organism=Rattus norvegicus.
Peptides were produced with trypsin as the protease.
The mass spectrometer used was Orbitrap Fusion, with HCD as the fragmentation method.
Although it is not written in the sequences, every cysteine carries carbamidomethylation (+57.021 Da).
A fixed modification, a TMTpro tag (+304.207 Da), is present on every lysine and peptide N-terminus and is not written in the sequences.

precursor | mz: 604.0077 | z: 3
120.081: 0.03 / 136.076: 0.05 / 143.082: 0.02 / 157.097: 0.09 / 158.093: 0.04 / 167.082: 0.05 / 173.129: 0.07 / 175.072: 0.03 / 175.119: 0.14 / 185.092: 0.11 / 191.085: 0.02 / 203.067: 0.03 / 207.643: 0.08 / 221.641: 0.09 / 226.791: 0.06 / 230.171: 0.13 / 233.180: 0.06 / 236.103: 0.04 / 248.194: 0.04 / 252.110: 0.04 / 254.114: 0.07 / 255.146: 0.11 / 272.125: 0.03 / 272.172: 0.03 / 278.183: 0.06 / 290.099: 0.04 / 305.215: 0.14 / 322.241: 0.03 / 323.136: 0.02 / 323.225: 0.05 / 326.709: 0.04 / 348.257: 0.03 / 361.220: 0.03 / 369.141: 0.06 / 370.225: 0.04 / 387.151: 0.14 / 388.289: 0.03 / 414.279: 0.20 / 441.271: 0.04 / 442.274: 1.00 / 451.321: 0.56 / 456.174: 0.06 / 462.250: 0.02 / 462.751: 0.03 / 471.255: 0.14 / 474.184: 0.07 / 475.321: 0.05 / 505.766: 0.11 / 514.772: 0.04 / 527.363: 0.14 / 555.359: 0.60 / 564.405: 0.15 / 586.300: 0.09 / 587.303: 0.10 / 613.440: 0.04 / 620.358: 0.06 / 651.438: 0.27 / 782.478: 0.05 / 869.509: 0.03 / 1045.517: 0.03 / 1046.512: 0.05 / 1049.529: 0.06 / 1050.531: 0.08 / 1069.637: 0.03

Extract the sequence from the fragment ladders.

The 3+ precursor at m/z 604.0077 corresponds to a neutral mass of 1809.001 Da.

y ions in order from the C-terminus, measured from water plus a proton (19.018):
y1 451.321: +432.303 = K(+304.21)
y2 564.405: +113.084 = L/I
y3 651.438: +87.033 = S
y4 782.478: +131.040 = M
y5 869.509: +87.031 = S
Taking the last y ion from MH+ leaves 940.50 = a gap of unknown composition

b series, read from the N-terminus, starting from a proton (1.007):
b1 442.274: +441.267 = H with the terminal +304.21
b2 555.359: +113.085 = L/I

Between the cleavages of b 555.359 and y 869.509, by the precursor mass: 386.15 = a gap of unknown composition

What the steps support is HL<gap 386.15>SMSLK; they leave the rest open. Read L as L or I.

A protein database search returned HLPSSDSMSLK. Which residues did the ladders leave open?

The gap of 386.15 is PSSD, calculated 386.144.
Total: 1808.995 Da calculated, 1809.001 Da from the precursor.

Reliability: 99%
Labelled peaks: 157.097 -> internal PS-CO, 167.082 -> internal PS-H2O, 175.072 -> internal SS, 185.092 -> internal PS, 203.067 -> internal SD, 221.641 -> b1++, 254.114 -> internal PSS-H2O, 272.125 -> internal PSS, 278.183 -> b2++, 290.099 -> internal SSD, 305.215 -> cleaved tag, 326.709 -> b3++, 361.220 -> b4-H2O++, 370.225 -> b4++, 387.151 -> internal PSSD, 414.279 -> a1, 442.274 -> b1, 451.321 -> y1, 462.250 -> b6-H2O++, 471.255 -> b6++, 474.184 -> internal PSSDS, 505.766 -> b7-H2O++, 514.772 -> b7++, 527.363 -> a2, 555.359 -> b2, 564.405 -> y2, 651.438 -> y3, 782.478 -> y4, 869.509 -> y5